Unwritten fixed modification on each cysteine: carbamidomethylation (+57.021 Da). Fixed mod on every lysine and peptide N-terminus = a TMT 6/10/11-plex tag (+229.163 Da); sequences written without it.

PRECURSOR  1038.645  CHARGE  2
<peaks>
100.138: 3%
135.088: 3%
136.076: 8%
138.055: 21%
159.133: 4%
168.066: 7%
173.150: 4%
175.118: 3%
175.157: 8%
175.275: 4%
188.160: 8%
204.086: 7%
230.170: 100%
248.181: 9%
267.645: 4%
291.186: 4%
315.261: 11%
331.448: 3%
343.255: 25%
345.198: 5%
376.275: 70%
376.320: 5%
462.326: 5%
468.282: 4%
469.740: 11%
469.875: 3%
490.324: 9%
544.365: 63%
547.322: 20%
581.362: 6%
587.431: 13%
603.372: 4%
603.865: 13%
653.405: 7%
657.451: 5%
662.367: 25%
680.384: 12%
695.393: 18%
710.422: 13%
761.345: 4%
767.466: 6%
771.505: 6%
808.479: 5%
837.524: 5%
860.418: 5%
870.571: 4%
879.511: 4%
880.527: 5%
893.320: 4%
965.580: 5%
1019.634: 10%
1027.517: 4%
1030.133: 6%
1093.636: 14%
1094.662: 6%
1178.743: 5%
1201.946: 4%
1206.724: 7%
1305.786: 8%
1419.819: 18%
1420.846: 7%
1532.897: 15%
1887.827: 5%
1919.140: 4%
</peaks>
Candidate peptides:
1. KSYQQIVNIPAK: 99%
PTMs: only the fixed ones | Elemental formula: C87[13C]12H165N20[15N]3O24 | Calculated monoisotopic mass: 2075.2711 Da | Intensity explained: 54% | Backbone bonds with an ion: 9 of 11
Marked peaks:
376.275  y1
544.365  y3
657.451  y4
771.505  y5
870.571  y6
587.431  b1
837.524  b3
965.580  b4
1093.636  b5
1206.724  b6
603.865  b6²⁺
1305.786  b7
653.405  b7²⁺
1419.819  b8
710.422  b8²⁺
1532.897  b9
1094.662  y8-NH3
1030.133  p-NH3²⁺
136.076  imm(Y)
230.170  intact tag

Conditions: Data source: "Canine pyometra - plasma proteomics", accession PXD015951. Sampled organism(s): Canis lupus familiaris. enzyme=trypsin. MS used: Q Exactive Plus.